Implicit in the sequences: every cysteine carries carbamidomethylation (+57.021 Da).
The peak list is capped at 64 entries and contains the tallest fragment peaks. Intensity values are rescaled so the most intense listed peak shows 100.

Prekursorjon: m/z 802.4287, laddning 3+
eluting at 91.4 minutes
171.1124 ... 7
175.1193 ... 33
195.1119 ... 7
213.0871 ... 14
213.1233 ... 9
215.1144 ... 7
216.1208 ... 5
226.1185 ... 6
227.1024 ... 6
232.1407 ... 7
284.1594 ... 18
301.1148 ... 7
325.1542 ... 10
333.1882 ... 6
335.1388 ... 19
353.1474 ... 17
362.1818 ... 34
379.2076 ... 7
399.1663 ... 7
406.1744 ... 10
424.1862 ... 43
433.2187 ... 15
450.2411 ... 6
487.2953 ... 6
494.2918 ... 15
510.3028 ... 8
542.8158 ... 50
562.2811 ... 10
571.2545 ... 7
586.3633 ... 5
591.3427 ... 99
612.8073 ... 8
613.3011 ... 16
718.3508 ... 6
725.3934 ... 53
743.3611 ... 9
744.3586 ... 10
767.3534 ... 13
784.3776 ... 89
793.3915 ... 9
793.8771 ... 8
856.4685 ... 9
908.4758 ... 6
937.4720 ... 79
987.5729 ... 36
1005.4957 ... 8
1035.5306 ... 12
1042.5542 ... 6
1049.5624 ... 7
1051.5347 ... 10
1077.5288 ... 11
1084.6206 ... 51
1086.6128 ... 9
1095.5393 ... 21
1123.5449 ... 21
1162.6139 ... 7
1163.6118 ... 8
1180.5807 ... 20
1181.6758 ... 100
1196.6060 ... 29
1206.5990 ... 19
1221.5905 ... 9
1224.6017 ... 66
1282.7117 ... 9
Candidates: unidentified
Precursor neutral mass: 2404.264 Da

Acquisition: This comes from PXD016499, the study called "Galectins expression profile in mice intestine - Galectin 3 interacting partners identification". The sample analysed here came from Mus musculus. Experimental condition: strain: C57BL/6; material: jejunum enterocytes. The digest was prepared with trypsin. Fragmentation was done with HCD.